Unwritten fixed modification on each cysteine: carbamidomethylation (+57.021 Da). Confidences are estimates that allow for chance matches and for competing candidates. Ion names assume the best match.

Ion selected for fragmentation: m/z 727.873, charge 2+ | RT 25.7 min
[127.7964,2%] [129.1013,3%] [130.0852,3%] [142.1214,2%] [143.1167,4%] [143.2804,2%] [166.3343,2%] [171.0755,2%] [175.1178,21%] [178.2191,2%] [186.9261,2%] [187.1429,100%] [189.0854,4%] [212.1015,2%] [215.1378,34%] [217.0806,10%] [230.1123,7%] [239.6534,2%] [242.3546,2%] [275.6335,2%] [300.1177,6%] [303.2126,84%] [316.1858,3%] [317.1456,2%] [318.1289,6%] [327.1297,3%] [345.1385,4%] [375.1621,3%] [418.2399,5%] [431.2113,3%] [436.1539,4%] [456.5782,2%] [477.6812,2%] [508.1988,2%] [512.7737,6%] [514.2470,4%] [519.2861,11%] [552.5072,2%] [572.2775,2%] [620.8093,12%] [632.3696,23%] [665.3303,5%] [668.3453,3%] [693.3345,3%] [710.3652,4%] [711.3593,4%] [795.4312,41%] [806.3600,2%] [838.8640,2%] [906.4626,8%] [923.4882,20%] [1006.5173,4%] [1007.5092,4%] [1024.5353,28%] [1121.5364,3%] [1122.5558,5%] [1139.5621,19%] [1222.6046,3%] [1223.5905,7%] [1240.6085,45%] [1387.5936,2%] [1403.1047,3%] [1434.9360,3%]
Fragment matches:
175.12: y(1) +R
303.21: y(2) +K
418.24: y(3) +D
519.29: y(4) +T
632.37: y(5) +L
795.43: y(6) +Y
923.49: y(7) +Q
1024.54: y(8) +T
512.77: y(8)^2+
1139.56: y(9) +D
1240.61: y(10) +T
620.81: y(10)^2+
215.14: b(2) +TL
316.19: b(3) +T
431.21: b(4) +D
906.46: y(7)-NH3
1006.52: y(8)-H2O
1007.51: y(8)-NH3
1222.60: y(10)-H2O
1223.59: y(10)-NH3
668.35: y(11)-H2O^2+
514.25: b(5)-H2O
806.36: b(7)-NH3
187.14: a(2)
189.09: int TD-CO
212.10: int TQ-H2O
217.08: int TD
230.11: int TQ
300.12: int TDT-H2O
318.13: int TDT
327.13: int DTQ-H2O
345.14: int DTQ
508.20: int DTQY
Sequences that fit:
1) TLTDTQYLTDKR	0.99
PTMs: none; Share of listed intensity explained: 87%; Backbone bonds with an ion: 10 of 11; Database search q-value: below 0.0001; From protein: Cytochrome-c peroxidase (Fjoh_5007, A5F9V9); Protein's organism: Flavobacterium johnsoniae; Order taken from the database: T1-L2

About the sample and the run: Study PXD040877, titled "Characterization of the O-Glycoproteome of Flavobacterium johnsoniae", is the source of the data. The sample derives from Flavobacterium johnsoniae UW101. Sample details: strain: UW101; material: soluble fraction; extract: SDS-PAGE gel bands, trypsin digest. Protease for the digest: trypsin. Instrument used: Orbitrap Fusion Lumos.